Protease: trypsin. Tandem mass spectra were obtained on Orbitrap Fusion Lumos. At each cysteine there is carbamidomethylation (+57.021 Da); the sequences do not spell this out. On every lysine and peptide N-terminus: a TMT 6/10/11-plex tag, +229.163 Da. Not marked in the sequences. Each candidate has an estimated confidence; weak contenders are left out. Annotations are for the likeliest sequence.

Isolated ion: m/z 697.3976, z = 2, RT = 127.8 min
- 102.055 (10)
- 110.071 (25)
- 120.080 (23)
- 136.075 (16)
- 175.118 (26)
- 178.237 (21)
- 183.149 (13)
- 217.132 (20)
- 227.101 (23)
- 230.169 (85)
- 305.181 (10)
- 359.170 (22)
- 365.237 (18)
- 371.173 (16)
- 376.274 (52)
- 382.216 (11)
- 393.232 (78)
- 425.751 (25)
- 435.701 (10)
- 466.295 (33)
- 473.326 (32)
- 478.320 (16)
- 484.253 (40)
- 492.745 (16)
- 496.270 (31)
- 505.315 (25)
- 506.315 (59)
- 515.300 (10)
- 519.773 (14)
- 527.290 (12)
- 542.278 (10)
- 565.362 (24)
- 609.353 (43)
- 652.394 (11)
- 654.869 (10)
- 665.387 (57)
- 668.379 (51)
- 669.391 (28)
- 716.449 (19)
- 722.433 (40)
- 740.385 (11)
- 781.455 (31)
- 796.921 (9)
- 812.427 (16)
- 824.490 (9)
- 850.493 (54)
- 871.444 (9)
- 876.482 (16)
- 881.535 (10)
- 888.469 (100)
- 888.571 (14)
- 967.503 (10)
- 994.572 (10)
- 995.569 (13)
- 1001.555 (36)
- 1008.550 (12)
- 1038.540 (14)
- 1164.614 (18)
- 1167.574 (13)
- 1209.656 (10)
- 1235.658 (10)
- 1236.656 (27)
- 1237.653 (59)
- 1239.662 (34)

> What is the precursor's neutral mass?
Neutral mass: 1392.781 Da; formula: (m/z − 1.00728) × 2.

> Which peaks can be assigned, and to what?
175.118 = y1 +R, 888.469 = y7, 1001.555 = y8 +I, 393.232 = b1 +Y, 506.315 = b2 +I, 716.449 = b4 +PI, 876.482 = b5 +C, 871.444 = y7-17, 365.237 = a1, 478.320 = a2, 371.173 = internal PIC, 484.253 = internal IPIC, 120.080 = imm F, 136.075 = imm Y, 230.169 = tag ion

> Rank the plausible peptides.
* YIPICPVFR (99%)

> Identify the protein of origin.
Solute carrier family 23 member 1 (SLC23A1, A0ABI7ZQD3), residues 604 to 612.